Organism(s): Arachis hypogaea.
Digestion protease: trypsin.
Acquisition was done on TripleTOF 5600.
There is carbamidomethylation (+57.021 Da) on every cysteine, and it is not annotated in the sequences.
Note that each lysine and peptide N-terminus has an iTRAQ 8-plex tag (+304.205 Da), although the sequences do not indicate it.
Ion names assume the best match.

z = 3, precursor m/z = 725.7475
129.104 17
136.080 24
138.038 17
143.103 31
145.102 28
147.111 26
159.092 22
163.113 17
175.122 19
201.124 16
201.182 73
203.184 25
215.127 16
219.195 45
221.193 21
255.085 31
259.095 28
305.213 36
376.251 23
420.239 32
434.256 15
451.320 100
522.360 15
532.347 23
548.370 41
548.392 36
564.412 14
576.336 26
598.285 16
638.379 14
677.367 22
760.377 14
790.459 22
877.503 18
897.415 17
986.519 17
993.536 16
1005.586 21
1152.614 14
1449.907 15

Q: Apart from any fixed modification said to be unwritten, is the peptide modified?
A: No reportable modification.

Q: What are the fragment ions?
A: [(451.320, "y1"), (548.370, "y2"), (420.239, "b1"), (576.336, "b3"), (677.367, "b4"), (790.459, "b5"), (877.503, "b6"), (1152.614, "b8"), (1005.586, "y6-H2O"), (305.213, "intact tag")]

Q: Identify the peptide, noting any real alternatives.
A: DGVTLSQFSFQIPK (almost certain)

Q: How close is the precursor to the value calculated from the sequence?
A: The mass error is +0.5 ppm, as the calculated m/z is 725.7472.

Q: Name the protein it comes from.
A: MBD domain-containing protein (Ahy_A05g023386, A0A445D358), residues 245 to 258 (not unique: other genes encoding it, 1).

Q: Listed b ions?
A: b1, b3, b4, b5, b6 and b8.